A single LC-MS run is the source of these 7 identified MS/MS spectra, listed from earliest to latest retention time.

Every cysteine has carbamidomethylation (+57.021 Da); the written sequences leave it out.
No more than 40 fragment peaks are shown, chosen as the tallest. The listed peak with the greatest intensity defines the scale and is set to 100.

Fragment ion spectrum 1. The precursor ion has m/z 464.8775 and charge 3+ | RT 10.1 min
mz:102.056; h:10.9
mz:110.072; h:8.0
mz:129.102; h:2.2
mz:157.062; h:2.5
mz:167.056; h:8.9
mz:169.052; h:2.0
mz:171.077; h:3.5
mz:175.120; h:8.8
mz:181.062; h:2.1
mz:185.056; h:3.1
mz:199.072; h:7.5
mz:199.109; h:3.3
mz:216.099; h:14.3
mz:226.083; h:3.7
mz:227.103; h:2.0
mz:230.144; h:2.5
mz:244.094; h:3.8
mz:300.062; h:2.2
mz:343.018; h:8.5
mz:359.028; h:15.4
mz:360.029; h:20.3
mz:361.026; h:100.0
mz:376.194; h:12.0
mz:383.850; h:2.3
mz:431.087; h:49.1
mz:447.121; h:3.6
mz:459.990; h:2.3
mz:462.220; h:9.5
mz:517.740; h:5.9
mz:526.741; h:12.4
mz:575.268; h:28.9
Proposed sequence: NEPEGDYEQRR (confidence 0.99)
PTMs: none
Precursor error: +2.9 ppm
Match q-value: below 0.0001
What each peak is:
- 102.056: Imm-E
- 175.120: y1
- 216.099: a2
- 226.083: b2-H2O
- 230.144: y3 2+
- 244.094: b2
- 376.194: y5 2+
- 383.850: y9 3+
- 462.220: y7 2+
- 517.740: y8-H2O 2+
- 526.741: y8 2+
- 575.268: y9 2+

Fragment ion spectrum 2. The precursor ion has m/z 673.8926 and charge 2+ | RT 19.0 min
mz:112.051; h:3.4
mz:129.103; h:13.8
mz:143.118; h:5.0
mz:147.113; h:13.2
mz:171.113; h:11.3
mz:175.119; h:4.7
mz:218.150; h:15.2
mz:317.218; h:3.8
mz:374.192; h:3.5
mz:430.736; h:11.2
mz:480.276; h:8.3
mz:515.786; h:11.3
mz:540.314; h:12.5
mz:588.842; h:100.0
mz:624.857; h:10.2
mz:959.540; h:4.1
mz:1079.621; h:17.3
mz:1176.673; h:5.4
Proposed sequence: VAPPKDTHALVAK (confidence 0.90)
PTMs: none
Precursor error: -0.8 ppm
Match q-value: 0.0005
What each peak is:
- 129.103: y1-H2O
- 143.118: a2
- 147.113: y1
- 171.113: b2
- 218.150: y2
- 317.218: y3
- 515.786: b10 2+
- 540.314: y10 2+
- 588.842: y11 2+
- 1079.621: y10
- 1176.673: y11

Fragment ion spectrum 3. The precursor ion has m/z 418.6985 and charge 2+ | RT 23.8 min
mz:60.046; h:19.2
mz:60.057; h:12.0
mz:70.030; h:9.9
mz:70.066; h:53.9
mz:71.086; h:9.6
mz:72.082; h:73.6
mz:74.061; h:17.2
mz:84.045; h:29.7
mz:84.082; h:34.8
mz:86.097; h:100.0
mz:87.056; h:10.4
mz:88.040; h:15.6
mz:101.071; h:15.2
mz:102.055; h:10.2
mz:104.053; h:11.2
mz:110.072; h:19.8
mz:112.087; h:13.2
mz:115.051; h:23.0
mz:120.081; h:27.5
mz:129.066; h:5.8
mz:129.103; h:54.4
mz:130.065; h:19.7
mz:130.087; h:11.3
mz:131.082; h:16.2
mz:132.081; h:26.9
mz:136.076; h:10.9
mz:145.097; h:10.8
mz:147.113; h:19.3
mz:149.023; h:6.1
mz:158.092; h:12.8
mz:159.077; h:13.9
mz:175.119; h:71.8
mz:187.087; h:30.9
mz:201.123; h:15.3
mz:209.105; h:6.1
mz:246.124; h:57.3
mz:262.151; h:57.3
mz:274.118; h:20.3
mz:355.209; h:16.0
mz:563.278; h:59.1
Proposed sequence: SWSVDSR (confidence 0.85)
PTMs: none
Precursor error: +0.0 ppm
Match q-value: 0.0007
What each peak is:
- 60.046: a1
- 72.082: Imm-V
- 88.040: Imm-D
- 112.087: Imm-R-NH3
- 158.092: y1-NH3
- 175.119: y1
- 246.124: a2
- 262.151: y2
- 274.118: b2
- 563.278: y5

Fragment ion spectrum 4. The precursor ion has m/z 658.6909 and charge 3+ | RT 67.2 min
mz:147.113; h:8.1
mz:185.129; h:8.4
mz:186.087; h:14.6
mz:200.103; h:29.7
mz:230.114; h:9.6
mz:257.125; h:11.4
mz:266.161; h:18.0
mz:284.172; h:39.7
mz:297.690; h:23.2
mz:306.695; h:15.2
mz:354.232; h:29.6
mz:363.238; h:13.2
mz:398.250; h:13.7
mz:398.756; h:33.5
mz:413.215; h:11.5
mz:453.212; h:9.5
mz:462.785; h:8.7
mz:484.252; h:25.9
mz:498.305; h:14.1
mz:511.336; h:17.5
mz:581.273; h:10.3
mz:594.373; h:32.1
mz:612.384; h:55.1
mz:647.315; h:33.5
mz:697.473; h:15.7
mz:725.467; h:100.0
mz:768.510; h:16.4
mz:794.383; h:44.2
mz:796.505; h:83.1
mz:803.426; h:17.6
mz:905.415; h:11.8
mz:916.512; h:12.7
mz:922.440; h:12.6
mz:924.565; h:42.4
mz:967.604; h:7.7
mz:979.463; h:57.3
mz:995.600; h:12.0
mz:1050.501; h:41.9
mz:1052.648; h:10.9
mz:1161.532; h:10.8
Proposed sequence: RIQLTLAQAGQFYAEHK (confidence 0.99)
PTMs: none
Precursor error: +1.3 ppm
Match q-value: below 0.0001
What each peak is:
- 147.113: y1
- 185.129: int(LA)
- 186.087: int(GQ)
- 200.103: int(AQ)
- 257.125: int(QAG)
- 266.161: y2-H2O
- 284.172: y2
- 297.690: b5-H2O 2+
- 306.695: b5 2+
- 354.232: b6-H2O 2+
- 363.238: b6 2+
- 398.250: b3
- 398.756: b7 2+
- 413.215: y3
- 453.212: y7-NH3 2+
- 462.785: b8 2+
- 484.252: y4
- 498.305: b9 2+
- 511.336: b4
- 581.273: y10-NH3 2+
- 594.373: b5-H2O
- 612.384: b5
- 647.315: y5
- 697.473: a6
- 725.467: b6
- 768.510: a7
- 794.383: y6
- 796.505: b7
- 905.415: y7-NH3
- 922.440: y7
- 924.565: b8
- 967.604: a9
- 979.463: y8
- 995.600: b9
- 1050.501: y9
- 1161.532: y10-NH3

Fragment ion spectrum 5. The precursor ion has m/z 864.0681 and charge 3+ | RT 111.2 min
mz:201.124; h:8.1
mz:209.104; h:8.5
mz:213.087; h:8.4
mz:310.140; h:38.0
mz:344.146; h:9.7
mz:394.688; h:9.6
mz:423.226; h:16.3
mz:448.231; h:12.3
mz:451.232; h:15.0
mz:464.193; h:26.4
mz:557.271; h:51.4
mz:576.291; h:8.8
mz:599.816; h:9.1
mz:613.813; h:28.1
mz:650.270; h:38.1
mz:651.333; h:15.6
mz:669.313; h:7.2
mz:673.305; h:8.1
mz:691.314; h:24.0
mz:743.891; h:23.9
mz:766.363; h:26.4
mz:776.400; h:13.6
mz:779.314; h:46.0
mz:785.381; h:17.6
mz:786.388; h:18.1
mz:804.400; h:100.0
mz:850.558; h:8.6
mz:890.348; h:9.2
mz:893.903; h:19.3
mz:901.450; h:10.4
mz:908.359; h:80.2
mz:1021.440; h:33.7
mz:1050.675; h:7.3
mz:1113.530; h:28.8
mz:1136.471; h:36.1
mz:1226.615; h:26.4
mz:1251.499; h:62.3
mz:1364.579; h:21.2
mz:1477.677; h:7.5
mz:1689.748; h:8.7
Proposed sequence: PGGVHQDLPPDLLDDIEEWCER (confidence 0.90)
PTMs: only the fixed ones
Precursor error: +0.7 ppm
What each peak is:
- 213.087: int(PD)
- 310.140: int(PPD)
- 344.146: int(LDD)
- 423.226: int(DLPP)
- 448.231: b5
- 451.232: b9 2+
- 464.193: y3
- 557.271: b11 2+
- 576.291: b6
- 613.813: b12 2+
- 650.270: y4
- 651.333: int(PPDLLD)
- 669.313: int(PDLLDD)
- 673.305: b7-H2O
- 691.314: b7
- 776.400: a8
- 779.314: y5
- 785.381: b15 2+
- 786.388: b8-H2O
- 804.400: b8
- 890.348: y6-H2O
- 893.903: y14 2+
- 901.450: b9
- 908.359: y6
- 1021.440: y7
- 1113.530: b11
- 1136.471: y8
- 1226.615: b12
- 1251.499: y9
- 1364.579: y10
- 1477.677: y11
- 1689.748: y13

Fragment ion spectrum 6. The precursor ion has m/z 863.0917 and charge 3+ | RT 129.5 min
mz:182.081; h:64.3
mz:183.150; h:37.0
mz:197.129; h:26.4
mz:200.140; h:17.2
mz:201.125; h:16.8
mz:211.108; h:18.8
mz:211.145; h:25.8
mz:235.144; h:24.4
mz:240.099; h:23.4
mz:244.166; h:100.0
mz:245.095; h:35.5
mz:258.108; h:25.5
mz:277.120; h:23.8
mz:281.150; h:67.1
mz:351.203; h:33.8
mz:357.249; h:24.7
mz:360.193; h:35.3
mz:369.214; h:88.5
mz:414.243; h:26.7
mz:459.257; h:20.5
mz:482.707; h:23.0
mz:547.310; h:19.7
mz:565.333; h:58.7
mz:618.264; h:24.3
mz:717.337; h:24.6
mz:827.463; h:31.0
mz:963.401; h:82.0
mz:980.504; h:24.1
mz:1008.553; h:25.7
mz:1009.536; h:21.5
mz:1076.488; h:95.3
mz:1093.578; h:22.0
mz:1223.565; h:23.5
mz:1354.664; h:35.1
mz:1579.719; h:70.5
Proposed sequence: M(+15.99)RNEAVMDLFEQVPIGTPVYVY (confidence 0.90)
PTMs: oxidation on M1
Precursor error: +1.3 ppm
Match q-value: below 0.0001
What each peak is:
- 182.081: y1
- 281.150: y2
- 360.193: int(PVY)
- 369.214: int(PIGT)
- 565.333: int(PIGTPV)
- 618.264: b5
- 717.337: b6
- 963.401: b8
- 1008.553: y9
- 1076.488: b9
- 1223.565: b10
- 1579.719: b13

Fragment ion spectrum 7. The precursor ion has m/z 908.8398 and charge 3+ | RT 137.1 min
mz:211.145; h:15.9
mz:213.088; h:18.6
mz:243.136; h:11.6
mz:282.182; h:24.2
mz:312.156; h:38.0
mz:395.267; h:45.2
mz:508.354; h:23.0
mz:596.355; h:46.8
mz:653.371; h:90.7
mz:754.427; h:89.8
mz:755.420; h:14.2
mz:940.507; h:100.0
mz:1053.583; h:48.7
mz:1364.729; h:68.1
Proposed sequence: ALPLLGPGPVVTMNPDVIWTGPNPIR (confidence 0.90)
PTMs: none
Precursor error: +5.2 ppm
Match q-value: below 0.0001
What each peak is:
- 211.145: int(LP)
- 213.088: int(PD)
- 282.182: b3
- 312.156: int(PDV)
- 395.267: b4
- 508.354: b5
- 596.355: y5
- 653.371: y6
- 754.427: y7
- 940.507: y8
- 1053.583: y9
- 1364.729: y12

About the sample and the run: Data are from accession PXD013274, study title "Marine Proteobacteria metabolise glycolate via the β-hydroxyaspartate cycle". Sample from Paracoccus denitrificans PD1222. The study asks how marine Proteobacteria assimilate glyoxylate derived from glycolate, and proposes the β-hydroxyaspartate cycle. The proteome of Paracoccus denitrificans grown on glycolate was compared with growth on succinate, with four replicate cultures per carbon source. The sample: strain: PD1222; material: cells; time: mid-exponential phase; extract: SDS lysate, tryptic peptides (SP3). Proteolysis was carried out with trypsin. Acquisition instrument: Q Exactive.